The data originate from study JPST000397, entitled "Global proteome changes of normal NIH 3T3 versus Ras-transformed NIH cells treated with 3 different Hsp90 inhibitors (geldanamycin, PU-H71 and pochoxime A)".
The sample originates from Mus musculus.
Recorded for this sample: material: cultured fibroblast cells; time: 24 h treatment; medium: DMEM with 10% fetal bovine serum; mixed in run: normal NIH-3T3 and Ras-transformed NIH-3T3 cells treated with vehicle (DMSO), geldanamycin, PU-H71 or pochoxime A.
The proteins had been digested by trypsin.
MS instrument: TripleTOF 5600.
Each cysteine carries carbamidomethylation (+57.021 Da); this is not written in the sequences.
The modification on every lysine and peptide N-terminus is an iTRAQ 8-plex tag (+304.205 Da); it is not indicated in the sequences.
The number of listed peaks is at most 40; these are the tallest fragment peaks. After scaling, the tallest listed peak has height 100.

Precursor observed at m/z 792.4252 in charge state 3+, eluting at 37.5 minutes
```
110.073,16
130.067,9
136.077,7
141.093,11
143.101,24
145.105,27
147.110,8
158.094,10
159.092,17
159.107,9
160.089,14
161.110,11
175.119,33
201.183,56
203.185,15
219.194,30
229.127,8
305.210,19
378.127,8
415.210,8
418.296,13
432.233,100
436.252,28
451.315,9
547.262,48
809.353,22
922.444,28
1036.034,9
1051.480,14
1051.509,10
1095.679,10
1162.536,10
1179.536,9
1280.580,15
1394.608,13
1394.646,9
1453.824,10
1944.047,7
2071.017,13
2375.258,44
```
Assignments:
y(1) 175.119
y(3) 432.233
y(4) 547.262
y(6) 809.353
y(7) 922.444
y(8) 1051.480
y(9) 1179.536
y(10) 1280.580
y(11) 1394.646
b(1) 436.252
b(4) 1095.679
b(7) 1453.824
b(11) 1944.047
y(1)-NH3 158.094
y(2)-NH3 229.127
y(3)-NH3 415.210
y(9)-NH3 1162.536
precursor 2375.258
FDD internal 378.127
Imm-W 159.092
intact tag 305.210
Call: MKLNTQEIFDDWAR
Est. probability: 99%
PTMs: only the fixed ones
Chemical formula: C92[13C]14H167N27[15N]2O30S
Precursor error: -1.1 ppm
Cleavages seen: 10 of 13
Protein: Cytoplasmic dynein 1 heavy chain 1 (Dync1h1, Q9JHU4)
Precursor neutral mass: 2374.254 Da
Residues the ladder does not order: K2-L3, F9-D10, W12-A13